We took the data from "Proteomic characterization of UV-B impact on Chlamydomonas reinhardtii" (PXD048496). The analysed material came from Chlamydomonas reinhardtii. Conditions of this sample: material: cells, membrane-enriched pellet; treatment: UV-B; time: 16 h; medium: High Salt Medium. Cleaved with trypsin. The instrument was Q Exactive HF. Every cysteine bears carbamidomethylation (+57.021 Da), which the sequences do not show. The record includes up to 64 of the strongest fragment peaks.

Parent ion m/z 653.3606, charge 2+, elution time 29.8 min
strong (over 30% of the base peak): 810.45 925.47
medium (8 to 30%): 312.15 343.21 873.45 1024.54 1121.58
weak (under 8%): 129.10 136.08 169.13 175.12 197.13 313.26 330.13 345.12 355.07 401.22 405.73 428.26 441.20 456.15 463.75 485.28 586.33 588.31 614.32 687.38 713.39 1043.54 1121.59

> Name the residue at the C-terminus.
R = arginine.

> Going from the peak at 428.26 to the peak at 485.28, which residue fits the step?
For a gap of 57.02, the match is glycine (G), with residue mass 57.02.

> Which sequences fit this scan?
ALPVDPVEGGPVR
ID confidence: secure, 99%
Lower-ranked matches: none

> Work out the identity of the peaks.
internal PV-CO 169.13
y1 175.12
internal PV 197.13
internal PVD 312.15
y8(2+) 405.73
y4 428.26
internal DPVE 441.20
y5 485.28
y6 614.32
y7 713.39
y8 810.45
y9 925.47
y10 1024.54
y11 1121.59